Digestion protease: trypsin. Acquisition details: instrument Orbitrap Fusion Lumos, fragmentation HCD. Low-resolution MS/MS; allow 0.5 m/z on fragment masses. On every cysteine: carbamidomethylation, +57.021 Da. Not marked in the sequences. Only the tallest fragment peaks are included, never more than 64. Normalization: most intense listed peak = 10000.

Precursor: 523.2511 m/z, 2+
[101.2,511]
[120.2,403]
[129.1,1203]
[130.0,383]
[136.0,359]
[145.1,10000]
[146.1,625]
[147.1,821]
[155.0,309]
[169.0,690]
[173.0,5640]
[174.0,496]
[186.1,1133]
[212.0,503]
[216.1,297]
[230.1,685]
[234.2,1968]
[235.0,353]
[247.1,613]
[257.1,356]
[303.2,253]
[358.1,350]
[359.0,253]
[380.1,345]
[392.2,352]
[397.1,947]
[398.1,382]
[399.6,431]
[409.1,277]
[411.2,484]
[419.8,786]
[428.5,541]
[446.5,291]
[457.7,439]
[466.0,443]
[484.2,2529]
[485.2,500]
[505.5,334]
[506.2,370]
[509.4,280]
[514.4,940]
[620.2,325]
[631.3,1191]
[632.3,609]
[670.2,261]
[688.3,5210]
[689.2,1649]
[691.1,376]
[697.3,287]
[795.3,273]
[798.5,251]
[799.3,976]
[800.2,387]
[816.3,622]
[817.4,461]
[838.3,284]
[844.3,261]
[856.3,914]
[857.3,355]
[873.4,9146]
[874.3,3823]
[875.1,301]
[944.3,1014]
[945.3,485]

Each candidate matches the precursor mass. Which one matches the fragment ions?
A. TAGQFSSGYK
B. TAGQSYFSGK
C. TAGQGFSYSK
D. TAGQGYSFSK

Pick C, TAGQGFSYSK. The counts of b and y ions that match are 10 for A, 9 for B, 13 for C and 11 for D.

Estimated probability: 99%
Marked peaks: 120.2 -> imm F; 129.1 -> y(1)-H2O; 136.0 -> imm Y; 145.1 -> a(2); 147.1 -> y(1); 155.0 -> b(2)-H2O; 173.0 -> b(2); 212.0 -> b(3)-H2O; 216.1 -> y(2)-H2O; 230.1 -> b(3); 234.2 -> y(2); 358.1 -> b(4); 397.1 -> y(3); 484.2 -> y(4); 485.2 -> y(4) M+1; 514.4 -> precursor-H2O²⁺; 631.3 -> y(5); 688.3 -> y(6); 689.2 -> y(6) M+1; 795.3 -> b(8)-NH3; 799.3 -> y(7)-NH3; 800.2 -> y(7)-NH3 M+1; 816.3 -> y(7); 856.3 -> y(8)-NH3; 857.3 -> y(8)-NH3 M+1; 873.4 -> y(8); 874.3 -> y(8) M+1; 944.3 -> y(9); 945.3 -> y(9) M+1